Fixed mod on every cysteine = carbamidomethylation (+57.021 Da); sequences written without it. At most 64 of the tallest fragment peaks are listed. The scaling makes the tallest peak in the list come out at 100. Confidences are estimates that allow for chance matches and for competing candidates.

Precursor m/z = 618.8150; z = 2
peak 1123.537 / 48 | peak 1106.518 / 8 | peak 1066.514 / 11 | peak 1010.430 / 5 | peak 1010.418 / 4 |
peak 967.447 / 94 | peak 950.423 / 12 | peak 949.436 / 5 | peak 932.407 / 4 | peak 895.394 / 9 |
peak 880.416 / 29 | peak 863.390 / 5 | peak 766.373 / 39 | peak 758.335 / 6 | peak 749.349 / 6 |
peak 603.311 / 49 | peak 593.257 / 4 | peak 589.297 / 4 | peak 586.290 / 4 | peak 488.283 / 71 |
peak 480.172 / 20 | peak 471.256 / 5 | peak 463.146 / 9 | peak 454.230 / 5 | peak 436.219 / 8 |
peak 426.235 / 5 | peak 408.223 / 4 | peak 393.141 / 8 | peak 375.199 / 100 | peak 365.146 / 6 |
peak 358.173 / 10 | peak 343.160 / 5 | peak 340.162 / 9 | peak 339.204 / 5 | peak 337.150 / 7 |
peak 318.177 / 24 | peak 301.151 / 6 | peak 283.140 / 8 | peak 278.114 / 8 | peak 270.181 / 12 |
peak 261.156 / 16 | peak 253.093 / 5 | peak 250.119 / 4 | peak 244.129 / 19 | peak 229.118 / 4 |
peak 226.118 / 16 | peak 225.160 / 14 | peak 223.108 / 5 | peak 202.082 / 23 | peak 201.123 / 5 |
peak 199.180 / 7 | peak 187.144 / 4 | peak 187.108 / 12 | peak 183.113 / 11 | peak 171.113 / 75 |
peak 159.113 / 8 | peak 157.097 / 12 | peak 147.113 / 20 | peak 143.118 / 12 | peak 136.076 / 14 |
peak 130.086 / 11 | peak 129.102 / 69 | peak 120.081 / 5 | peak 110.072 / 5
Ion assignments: 129.10 is y1-H2O; 130.09 is y1-NH3; 136.08 is immonium Y; 143.12 is a2; 147.11 is y1; 157.10 is internal-GV; 159.11 is internal-VS-CO; 171.11 is b2; 187.11 is internal-VS; 201.12 is internal-DI-CO; 202.08 is internal-SN; 229.12 is internal-DI; 244.13 is y2-NH3; 250.12 is internal-NY-CO; 261.16 is y2; 270.18 is b3; 278.11 is internal-NY; 301.15 is y3-NH3; 318.18 is y3; 339.20 is b4-H2O; 343.16 is internal-DIGG; 358.17 is y4-NH3; 365.15 is internal-SNY; 375.20 is y4; 393.14 is internal-NYD; 454.23 is b5-NH3; 471.26 is b5; 480.17 is internal-SNYD; 488.28 is y5; 603.31 is y6; 749.35 is b7; 766.37 is y7; 863.39 is y8-NH3; 880.42 is y8; 949.44 is y9-H2O; 950.42 is y9-NH3; 967.45 is y9; 1066.51 is y10; 1106.52 is y11-NH3; 1123.54 is y11
Matches:
- IGVSNYDIGGNK: very high
Mods: none
Mass error: +0.7 ppm
Intensity explained: 85%
Backbone bonds with an ion: 11 of 11
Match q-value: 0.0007
Measured neutral mass: 1235.615 Da
Residues whose order the peaks leave open: none

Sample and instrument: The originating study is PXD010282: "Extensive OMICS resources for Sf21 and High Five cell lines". The study covers Spodoptera frugiperda and Trichoplusia ni. Conditions of this sample: strain: Sf21; material: cells; extract: tryptic peptides, high pH reversed-phase prefractionated; method: MaxQuant Andromeda peak list, HCD FTMS. The protease here was trypsin. The peak lists were processed by MaxQuant, which moves fragments of known charge to their 1+ m/z.